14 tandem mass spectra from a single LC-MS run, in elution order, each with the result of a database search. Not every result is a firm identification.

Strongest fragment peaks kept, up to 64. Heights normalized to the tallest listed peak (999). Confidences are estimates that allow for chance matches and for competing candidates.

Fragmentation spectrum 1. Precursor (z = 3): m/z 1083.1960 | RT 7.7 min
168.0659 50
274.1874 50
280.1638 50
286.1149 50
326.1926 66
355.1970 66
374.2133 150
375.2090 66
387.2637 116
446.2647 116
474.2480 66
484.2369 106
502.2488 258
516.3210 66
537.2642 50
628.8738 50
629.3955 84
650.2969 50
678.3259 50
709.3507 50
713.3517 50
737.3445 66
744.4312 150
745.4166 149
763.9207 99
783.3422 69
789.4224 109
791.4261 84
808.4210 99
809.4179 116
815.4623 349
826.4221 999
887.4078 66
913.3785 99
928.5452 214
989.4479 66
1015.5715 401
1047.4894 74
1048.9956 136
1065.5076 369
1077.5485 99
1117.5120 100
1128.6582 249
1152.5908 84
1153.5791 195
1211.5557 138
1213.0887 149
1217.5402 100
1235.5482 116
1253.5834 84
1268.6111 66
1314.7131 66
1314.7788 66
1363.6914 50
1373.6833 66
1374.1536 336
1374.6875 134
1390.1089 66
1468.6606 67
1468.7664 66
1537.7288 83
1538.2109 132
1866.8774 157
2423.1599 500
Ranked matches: {"VVSSEPNLPTQTQSSS(ph)PDGQLSIADLELVR": "75%", "VVSSEPNLPTQTQSS(ph)SPDGQLSIADLELVR": "15%", "VVSSEPNLPTQTQS(ph)SSPDGQLSIADLELVR": "5%"}
Neutral mass: 3246.566 Da
Annotated peaks, taking the likeliest candidate:
- 274.1874: y2
- 355.1970: b4-H2O
- 387.2637: y3
- 484.2369: b5-H2O
- 502.2488: b5
- 516.3210: y4
- 628.8738: y11 2+
- 629.3955: y5
- 713.3517: b7
- 744.4312: y6
- 808.4210: b8-H2O
- 809.4179: b8-NH3
- 815.4623: y7
- 826.4221: b8
- 928.5452: y8
- 989.4479: y18-NH3 2+
- 1015.5715: y9
- 1128.6582: y10
- 1152.5908: b11
- 1211.5557: y22 2+
- 1363.6914: b13-H2O
- 1373.6833: y25 2+
- 1537.7288: b15-H2O
- 1866.8774: y17

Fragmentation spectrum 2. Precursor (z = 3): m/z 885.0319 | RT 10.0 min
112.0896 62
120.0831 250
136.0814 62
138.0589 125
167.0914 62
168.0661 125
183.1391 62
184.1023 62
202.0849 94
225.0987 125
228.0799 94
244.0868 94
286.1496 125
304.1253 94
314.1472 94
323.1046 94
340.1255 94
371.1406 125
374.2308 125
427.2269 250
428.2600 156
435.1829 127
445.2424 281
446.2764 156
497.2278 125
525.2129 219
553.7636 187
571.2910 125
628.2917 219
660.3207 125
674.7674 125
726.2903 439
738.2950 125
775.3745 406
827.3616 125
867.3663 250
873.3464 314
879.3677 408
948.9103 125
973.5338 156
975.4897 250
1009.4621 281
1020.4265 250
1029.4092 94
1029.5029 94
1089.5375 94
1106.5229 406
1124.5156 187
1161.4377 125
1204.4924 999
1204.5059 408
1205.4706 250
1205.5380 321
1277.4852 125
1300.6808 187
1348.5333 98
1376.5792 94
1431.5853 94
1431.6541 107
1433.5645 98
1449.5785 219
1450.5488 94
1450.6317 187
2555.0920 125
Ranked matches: {"NSSSFFGNSSFDATPSFFGGS(ph)PGGSK": "55%", "NSSSFFGNSSFDATPSFFGGSPGGS(ph)K": "30%"}
Neutral mass: 2652.074 Da
Annotated peaks, taking the likeliest candidate:
- 120.0831: Imm-F
- 202.0849: b2
- 286.1496: y7-H3PO4 2+
- 427.2269: y5-H2O
- 445.2424: y5
- 553.7636: y12-H3PO4 2+
- 571.2910: y7-H3PO4
- 726.2903: y8
- 775.3745: y9-H3PO4
- 873.3464: y9
- 879.3677: prec-NH3 3+
- 1009.4621: y11-H3PO4
- 1020.4265: y10
- 1106.5229: y12-H3PO4
- 1204.5059: y12
- 1277.4852: b12
- 1348.5333: b13
- 1376.5792: y14
- 1431.5853: b14-H2O
- 1449.5785: b14

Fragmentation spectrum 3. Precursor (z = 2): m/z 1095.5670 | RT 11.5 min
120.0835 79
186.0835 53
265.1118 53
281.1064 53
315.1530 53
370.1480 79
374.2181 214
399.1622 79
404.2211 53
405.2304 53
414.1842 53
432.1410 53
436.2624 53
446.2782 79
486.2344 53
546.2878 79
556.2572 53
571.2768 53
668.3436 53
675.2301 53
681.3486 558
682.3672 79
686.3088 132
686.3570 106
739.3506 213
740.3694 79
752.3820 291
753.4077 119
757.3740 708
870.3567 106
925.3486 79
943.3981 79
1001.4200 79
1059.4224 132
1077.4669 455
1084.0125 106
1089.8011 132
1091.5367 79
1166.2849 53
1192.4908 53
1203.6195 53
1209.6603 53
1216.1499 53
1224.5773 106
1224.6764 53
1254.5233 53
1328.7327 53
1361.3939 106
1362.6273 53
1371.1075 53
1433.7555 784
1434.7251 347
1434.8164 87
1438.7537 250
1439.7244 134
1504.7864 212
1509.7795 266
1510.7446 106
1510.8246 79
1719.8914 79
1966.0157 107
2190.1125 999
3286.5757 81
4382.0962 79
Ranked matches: {"SVEEQLAPLQETLAPITYTS": "90%"}
Theoretical neutral mass: 2189.1103 Da
Precursor mass error: +4.2 ppm
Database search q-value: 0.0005
Neutral mass: 2189.119 Da
Stretches of unproven order: S1-L6, P8-L13, P15-S20
Annotated peaks:
- 681.3486: y6
- 752.3820: y7
- 757.3740: b7
- 1433.7555: y13
- 1438.7537: b13
- 1504.7864: y14
- 1509.7795: b14
- 1966.0157: b18-H2O
- 2190.1125: prec

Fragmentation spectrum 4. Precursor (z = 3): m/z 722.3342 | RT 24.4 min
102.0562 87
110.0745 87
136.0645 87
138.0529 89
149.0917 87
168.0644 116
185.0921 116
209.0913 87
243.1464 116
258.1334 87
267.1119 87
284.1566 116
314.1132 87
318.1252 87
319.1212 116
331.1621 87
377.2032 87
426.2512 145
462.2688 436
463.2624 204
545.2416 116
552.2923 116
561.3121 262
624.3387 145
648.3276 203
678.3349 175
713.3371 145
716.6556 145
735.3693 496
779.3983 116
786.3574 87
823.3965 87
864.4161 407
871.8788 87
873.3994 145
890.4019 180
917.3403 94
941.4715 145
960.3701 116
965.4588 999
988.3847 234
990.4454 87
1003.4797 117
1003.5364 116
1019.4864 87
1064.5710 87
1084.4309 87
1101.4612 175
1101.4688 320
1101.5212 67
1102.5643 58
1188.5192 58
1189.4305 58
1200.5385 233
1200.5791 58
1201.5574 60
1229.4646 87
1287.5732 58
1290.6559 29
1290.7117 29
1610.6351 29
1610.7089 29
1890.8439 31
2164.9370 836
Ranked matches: {"NAGSTHPT(ph)AALVTESSPSVMK": "35%", "NAGST(ph)HPTAALVTESSPSVMK": "30%", "NAGS(ph)THPTAALVTESSPSVMK": "20%"}
Neutral mass: 2163.981 Da
Annotated peaks, taking the likeliest candidate:
- 102.0562: Imm-E
- 185.0921: internal SP
- 561.3121: y5
- 648.3276: y6
- 716.6556: prec-NH3 3+
- 735.3693: y7
- 864.4161: y8
- 890.4019: b10-H3PO4
- 917.3403: b9
- 941.4715: y19-H3PO4 2+
- 965.4588: y9
- 988.3847: b10
- 990.4454: y19 2+
- 1003.4797: b11-H3PO4
- 1084.4309: b11-NH3
- 1101.4688: b11
- 1102.5643: b12-H3PO4
- 1200.5385: b12

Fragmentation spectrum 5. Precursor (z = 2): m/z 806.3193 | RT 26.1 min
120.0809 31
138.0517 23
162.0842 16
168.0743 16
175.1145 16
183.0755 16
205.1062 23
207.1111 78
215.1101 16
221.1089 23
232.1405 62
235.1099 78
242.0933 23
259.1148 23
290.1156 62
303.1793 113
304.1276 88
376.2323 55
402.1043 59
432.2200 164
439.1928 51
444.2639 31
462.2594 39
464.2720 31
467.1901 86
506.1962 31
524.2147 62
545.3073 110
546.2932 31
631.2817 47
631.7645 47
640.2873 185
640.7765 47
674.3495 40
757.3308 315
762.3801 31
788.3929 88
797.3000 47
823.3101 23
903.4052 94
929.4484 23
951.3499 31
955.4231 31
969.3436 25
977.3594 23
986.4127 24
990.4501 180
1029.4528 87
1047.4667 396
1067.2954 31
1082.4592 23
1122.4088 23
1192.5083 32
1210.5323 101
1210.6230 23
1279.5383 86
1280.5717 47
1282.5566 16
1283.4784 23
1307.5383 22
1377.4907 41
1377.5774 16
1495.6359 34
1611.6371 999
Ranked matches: {"SFS(ph)YGSDNELEAGR": "99%"}
Theoretical neutral mass: 1610.6250 Da
Precursor mass error: -0.6 ppm
Neutral mass: 1610.624 Da
Stretches of unproven order: S1-F2, G13-R14
Annotated peaks:
- 120.0809: Imm-F
- 207.1111: a2
- 215.1101: y2-NH3
- 232.1405: y2
- 235.1099: b2
- 303.1793: y3
- 304.1276: b3-H3PO4
- 402.1043: b3
- 432.2200: y4
- 467.1901: b4-H3PO4
- 524.2147: b5-H3PO4
- 545.3073: y5
- 640.2873: y12-H3PO4 2+
- 674.3495: y6
- 757.3308: prec-H3PO4 2+
- 788.3929: y7
- 797.3000: prec-H2O 2+
- 903.4052: y8
- 969.3436: b9-H3PO4
- 990.4501: y9
- 1029.4528: y10-H2O
- 1047.4667: y10
- 1082.4592: b10-H3PO4
- 1192.5083: y11-H2O
- 1210.5323: y11
- 1279.5383: y12-H3PO4
- 1611.6371: prec

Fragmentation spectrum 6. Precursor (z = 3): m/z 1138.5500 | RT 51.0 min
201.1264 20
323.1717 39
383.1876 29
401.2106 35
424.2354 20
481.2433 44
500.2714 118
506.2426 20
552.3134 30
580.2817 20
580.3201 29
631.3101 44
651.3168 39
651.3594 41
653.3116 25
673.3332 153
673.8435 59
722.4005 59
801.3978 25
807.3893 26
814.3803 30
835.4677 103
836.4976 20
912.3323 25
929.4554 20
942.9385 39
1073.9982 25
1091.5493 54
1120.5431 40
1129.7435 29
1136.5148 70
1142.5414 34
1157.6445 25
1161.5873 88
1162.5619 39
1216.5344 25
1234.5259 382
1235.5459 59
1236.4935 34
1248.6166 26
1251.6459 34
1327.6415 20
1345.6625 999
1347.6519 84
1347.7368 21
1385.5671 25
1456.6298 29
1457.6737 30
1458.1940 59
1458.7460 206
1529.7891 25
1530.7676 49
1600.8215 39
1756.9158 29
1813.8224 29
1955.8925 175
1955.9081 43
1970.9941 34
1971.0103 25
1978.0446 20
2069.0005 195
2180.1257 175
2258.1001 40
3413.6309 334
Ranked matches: {"SLEAVMNS(ph)PPQPPTQGVAALPSPEELFNEVGK": "90%"}
Theoretical neutral mass: 3412.6262 Da
Precursor mass error: +0.6 ppm
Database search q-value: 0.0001
Neutral mass: 3412.628 Da
Stretches of unproven order: S1-L2, E3-V5, N7-S8, P9-Q11, P12-Q15, G16-V17, P23-K32
Annotated peaks:
- 201.1264: b2
- 323.1717: internal PPQ
- 383.1876: b4-H2O
- 481.2433: internal PPTQG
- 500.2714: b5
- 631.3101: b6
- 653.3116: internal PSPEEL
- 673.3332: y12 2+
- 814.3803: b8-H3PO4
- 1161.5873: y10
- 1234.5259: b11
- 1248.6166: y11
- 1251.6459: y24 2+
- 1327.6415: y12-H2O
- 1345.6625: y12
- 1457.6737: y27 2+
- 1458.7460: y13
- 1529.7891: y14
- 1600.8215: y15
- 1756.9158: y17
- 1813.8224: b17
- 1955.8925: b19
- 1970.9941: b20-H3PO4
- 2069.0005: b20
- 2180.1257: y21
- 3413.6309: prec

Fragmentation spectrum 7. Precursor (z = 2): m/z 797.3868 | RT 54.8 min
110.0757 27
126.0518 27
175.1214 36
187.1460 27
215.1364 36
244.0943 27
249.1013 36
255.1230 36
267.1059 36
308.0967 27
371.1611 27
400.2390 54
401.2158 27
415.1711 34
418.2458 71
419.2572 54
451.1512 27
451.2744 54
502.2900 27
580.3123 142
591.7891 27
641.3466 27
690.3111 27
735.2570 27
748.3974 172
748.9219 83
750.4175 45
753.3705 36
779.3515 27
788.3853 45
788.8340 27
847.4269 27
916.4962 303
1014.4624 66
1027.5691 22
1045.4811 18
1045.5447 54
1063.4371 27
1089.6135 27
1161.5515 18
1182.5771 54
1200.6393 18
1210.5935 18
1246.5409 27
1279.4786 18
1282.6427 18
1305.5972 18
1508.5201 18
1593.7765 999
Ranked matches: {"TIVHEPS(ph)FTLVDR": "95%"}
Theoretical neutral mass: 1592.7600 Da
Precursor mass error: -0.6 ppm
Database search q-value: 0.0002
Neutral mass: 1592.759 Da
Stretches of unproven order: T1-I2, V3-H4, P6-S7, F8-T9, L10-D12
Annotated peaks:
- 175.1214: y1
- 187.1460: a2
- 215.1364: b2
- 451.2744: b4
- 502.2900: y4
- 580.3123: b5
- 591.7891: y10-H3PO4 2+
- 690.3111: y11 2+
- 748.3974: prec-H3PO4 2+
- 750.4175: y6
- 788.3853: prec-H2O 2+
- 916.4962: y8-H3PO4
- 1014.4624: y8
- 1045.5447: y9-H3PO4
- 1182.5771: y10-H3PO4
- 1593.7765: prec

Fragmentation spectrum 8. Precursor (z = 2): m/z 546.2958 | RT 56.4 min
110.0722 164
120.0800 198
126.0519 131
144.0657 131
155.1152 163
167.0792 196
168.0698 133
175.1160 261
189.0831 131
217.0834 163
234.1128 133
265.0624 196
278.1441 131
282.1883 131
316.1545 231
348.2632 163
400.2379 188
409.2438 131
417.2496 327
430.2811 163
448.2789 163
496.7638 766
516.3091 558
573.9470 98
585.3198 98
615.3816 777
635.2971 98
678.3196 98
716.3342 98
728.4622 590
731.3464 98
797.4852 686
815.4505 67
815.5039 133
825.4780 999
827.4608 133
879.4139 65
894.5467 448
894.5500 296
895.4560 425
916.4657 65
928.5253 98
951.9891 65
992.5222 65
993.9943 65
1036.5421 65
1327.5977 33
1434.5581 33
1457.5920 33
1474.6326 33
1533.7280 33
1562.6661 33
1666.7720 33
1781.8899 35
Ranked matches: {"VPS(ph)IVVLER": "99%"}
Theoretical neutral mass: 1090.5788 Da
Precursor mass error: -1.6 ppm
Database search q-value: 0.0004
Neutral mass: 1090.577 Da
Stretches of unproven order: L7-E8
Annotated peaks:
- 175.1160: y1
- 417.2496: y3
- 496.7638: y8 2+
- 516.3091: y4
- 615.3816: y5
- 728.4622: y6
- 797.4852: y7-H3PO4
- 894.5467: y8-H3PO4
- 895.4560: y7
- 992.5222: y8

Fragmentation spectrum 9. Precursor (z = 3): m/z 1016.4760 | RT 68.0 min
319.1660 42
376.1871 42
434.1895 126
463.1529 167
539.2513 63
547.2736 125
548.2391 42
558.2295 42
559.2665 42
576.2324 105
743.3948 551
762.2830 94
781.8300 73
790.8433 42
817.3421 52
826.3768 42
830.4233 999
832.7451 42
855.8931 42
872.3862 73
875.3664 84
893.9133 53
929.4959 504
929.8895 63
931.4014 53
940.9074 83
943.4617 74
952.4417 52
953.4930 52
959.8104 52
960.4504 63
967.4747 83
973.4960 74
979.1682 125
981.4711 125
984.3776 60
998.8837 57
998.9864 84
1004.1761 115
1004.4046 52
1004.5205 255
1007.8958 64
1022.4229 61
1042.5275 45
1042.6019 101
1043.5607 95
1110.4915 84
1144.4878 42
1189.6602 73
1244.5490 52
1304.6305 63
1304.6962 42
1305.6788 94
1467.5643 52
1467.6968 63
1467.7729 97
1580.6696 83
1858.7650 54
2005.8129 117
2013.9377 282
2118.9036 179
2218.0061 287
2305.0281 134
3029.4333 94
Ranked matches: {"DM(ox)EALGELM(ox)TNETLYDFLVSPVIDGDK": "99%"}
Theoretical neutral mass: 3046.4039 Da
Precursor mass error: +0.7 ppm
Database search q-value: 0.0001
Neutral mass: 3046.406 Da
Stretches of unproven order: D1-A4, G6-E7, T10-L14, P21-V22, G25-K27
Annotated peaks:
- 319.1660: y3
- 376.1871: internal DFL
- 434.1895: y4
- 463.1529: b4
- 539.2513: internal LYDF
- 547.2736: y5
- 548.2391: a5
- 558.2295: b5-H2O
- 576.2324: b5
- 743.3948: y7
- 762.2830: b7
- 830.4233: y8
- 875.3664: b8
- 929.4959: y9
- 1004.4046: b9-H2O
- 1022.4229: b9
- 1189.6602: y11
- 1304.6962: y12
- 1580.6696: b14
- 1858.7650: b16
- 2005.8129: b17
- 2118.9036: b18
- 2218.0061: b19
- 2305.0281: b20

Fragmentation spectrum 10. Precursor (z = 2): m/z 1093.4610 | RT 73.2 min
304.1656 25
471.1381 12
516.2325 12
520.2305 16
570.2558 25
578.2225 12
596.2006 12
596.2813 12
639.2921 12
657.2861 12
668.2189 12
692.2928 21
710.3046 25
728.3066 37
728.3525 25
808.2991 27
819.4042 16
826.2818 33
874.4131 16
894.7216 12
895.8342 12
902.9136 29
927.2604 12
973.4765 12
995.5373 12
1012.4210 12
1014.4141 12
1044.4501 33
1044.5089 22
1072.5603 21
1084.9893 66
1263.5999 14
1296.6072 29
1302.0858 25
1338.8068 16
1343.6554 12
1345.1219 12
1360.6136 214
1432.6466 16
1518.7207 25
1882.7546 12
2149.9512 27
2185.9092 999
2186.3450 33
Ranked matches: {"ASGS(ph)PSTSAPPAEM(ox)WLTDER": "55%", "ASGSPST(ph)SAPPAEM(ox)WLTDER": "10%", "ASGSPS(ph)TSAPPAEM(ox)WLTDER": "10%", "ASGSPSTS(ph)APPAEM(ox)WLTDER": "10%", "anything else": "15%"}
Neutral mass: 2184.907 Da
Annotated peaks, taking the likeliest candidate:
- 304.1656: y2
- 520.2305: y4
- 570.2558: b7-H3PO4
- 657.2861: b8-H3PO4
- 668.2189: b7
- 728.3066: b9-H3PO4
- 808.2991: b9-H2O
- 819.4042: y6
- 826.2818: b9
- 1014.4141: y18 2+
- 1044.4501: prec-H3PO4 2+
- 1296.6072: y11-CH4SO
- 1360.6136: y11
- 1882.7546: b18

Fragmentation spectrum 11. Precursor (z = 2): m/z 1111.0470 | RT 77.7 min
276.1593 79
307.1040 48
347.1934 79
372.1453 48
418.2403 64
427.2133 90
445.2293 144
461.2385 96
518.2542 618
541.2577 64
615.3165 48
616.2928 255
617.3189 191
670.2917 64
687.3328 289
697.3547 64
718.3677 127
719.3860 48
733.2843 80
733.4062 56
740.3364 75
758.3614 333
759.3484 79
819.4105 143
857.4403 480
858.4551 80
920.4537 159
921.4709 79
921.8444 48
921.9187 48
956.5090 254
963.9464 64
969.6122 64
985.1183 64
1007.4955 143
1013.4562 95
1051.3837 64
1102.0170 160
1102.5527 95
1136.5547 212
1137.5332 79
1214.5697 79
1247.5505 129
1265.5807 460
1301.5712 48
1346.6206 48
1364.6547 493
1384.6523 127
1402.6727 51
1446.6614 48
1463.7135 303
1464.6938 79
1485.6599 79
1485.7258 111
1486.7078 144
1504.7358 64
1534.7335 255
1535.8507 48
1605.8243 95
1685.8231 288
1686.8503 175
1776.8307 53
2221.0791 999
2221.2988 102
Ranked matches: {"(ac)-TSITNGAAVVEESTTTVGNAEK": "99%"}
Theoretical neutral mass: 2220.0758 Da
Precursor mass error: +1.7 ppm
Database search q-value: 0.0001
Neutral mass: 2220.079 Da
Stretches of unproven order: T1-T4, N5-G6, E21-K22
Annotated peaks:
- 276.1593: y2
- 347.1934: y3
- 427.2133: b4-H2O
- 445.2293: b4
- 461.2385: y4
- 518.2542: y5
- 541.2577: b5-H2O
- 616.2928: b6
- 617.3189: y6
- 670.2917: b7-NH3
- 687.3328: b7
- 718.3677: y7
- 758.3614: b8
- 819.4105: y8
- 857.4403: b9
- 920.4537: y9
- 956.5090: b10
- 1007.4955: y10
- 1102.5527: prec-NH3 2+
- 1136.5547: y11
- 1214.5697: b12
- 1247.5505: y12-H2O
- 1265.5807: y12
- 1346.6206: y13-H2O
- 1364.6547: y13
- 1384.6523: b14-H2O
- 1402.6727: b14
- 1463.7135: y14
- 1485.7258: b15-H2O
- 1486.7078: b15-NH3
- 1534.7335: y15
- 1605.8243: y16
- 1685.8231: b17-H2O
- 1776.8307: y18
- 2221.0791: prec

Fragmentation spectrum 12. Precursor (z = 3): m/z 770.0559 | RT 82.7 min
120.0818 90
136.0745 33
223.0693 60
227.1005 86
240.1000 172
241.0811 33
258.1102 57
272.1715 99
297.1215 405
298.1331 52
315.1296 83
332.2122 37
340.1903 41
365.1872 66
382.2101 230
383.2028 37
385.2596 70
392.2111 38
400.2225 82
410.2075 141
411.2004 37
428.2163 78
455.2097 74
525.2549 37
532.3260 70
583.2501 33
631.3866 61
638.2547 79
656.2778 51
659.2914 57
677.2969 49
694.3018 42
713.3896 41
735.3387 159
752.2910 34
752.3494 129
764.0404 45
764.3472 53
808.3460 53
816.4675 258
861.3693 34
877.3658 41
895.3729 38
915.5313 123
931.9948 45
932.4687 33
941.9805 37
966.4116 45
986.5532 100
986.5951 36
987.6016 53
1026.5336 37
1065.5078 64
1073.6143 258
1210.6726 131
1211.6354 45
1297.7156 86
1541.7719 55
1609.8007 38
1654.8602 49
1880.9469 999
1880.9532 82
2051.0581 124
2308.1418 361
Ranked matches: {"EQGLPEIDESHSAVGQVFLPR": "99%"}
Theoretical neutral mass: 2307.1495 Da
Precursor mass error: -1.6 ppm
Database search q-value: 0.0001
Neutral mass: 2307.146 Da
Stretches of unproven order: E1-Q2, P5-E6, D8-E9, G15-Q16, P20-R21
Annotated peaks:
- 120.0818: Imm-F
- 240.1000: b2-H2O
- 241.0811: b2-NH3
- 258.1102: b2
- 272.1715: y2
- 297.1215: b3-H2O
- 315.1296: b3
- 340.1903: internal LPE
- 385.2596: y3
- 400.2225: y7-NH3 2+
- 410.2075: b4-H2O
- 428.2163: b4
- 532.3260: y4
- 631.3866: y5
- 764.0404: prec-H2O 3+
- 816.4675: y7
- 915.5313: y8
- 932.4687: y17-NH3 2+
- 986.5951: y9
- 1073.6143: y10
- 1210.6726: y11
- 1297.7156: y12
- 1541.7719: y14
- 1654.8602: y15
- 1880.9532: y17
- 2051.0581: y19

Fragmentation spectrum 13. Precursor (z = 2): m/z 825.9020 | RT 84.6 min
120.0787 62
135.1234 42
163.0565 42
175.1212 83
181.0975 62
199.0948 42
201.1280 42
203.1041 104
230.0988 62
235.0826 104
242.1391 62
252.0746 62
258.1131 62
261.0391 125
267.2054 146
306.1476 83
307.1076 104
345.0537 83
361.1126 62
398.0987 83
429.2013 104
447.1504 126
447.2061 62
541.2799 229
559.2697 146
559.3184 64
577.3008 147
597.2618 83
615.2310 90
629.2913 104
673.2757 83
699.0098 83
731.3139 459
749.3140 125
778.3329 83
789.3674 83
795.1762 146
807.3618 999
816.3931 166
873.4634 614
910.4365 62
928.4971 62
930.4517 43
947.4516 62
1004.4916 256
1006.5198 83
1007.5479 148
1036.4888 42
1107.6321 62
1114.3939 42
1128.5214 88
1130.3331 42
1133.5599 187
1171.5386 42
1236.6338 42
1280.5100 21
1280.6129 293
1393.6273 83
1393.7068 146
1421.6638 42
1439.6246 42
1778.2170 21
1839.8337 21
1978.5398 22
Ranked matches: {"EQIFEMPTGGAAIMR": "90%"}
Theoretical neutral mass: 1649.7905 Da
Precursor mass error: -0.7 ppm
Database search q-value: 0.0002
Neutral mass: 1649.789 Da
Stretches of unproven order: E1-Q2, P7-M14
Annotated peaks:
- 120.0787: Imm-F
- 175.1212: y1
- 258.1131: b2
- 629.2913: b5-H2O
- 778.3329: b6
- 873.4634: y9
- 1004.4916: y10
- 1133.5599: y11
- 1280.6129: y12
- 1393.7068: y13

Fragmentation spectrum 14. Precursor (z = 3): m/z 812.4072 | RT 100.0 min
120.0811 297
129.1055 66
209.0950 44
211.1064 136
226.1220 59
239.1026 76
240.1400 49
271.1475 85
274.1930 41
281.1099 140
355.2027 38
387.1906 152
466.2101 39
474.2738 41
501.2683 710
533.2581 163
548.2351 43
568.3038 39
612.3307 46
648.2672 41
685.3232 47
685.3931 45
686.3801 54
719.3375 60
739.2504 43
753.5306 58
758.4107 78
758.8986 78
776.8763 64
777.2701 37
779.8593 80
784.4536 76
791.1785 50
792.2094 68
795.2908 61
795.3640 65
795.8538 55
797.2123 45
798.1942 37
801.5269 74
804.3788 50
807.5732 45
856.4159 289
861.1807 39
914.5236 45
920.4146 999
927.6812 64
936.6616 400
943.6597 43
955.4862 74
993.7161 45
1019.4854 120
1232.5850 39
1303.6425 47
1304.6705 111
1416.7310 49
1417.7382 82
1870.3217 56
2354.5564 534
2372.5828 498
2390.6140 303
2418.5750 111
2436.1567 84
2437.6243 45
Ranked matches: {"LGSQVTVVEFGDAIVPSM(ox)DAEVR": "90%"}
Theoretical neutral mass: 2434.2050 Da
Precursor mass error: -2.1 ppm
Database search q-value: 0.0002
Neutral mass: 2434.200 Da
Stretches of unproven order: L1-V7, E9-A13, P16-D19, A20-R23
Annotated peaks:
- 120.0811: Imm-F
- 474.2738: y4
- 568.3038: b6-H2O
- 685.3931: b7
- 784.4536: b8
- 856.4159: y8-CH4SO
- 920.4146: y8
- 955.4862: y9-CH4SO
- 1019.4854: y9
- 1303.6425: b13
- 1416.7310: b14
- 1417.7382: b14 13C

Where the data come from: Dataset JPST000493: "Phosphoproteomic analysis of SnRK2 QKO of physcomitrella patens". The proteins had been digested by trypsin. Spectrometer: TripleTOF 5600.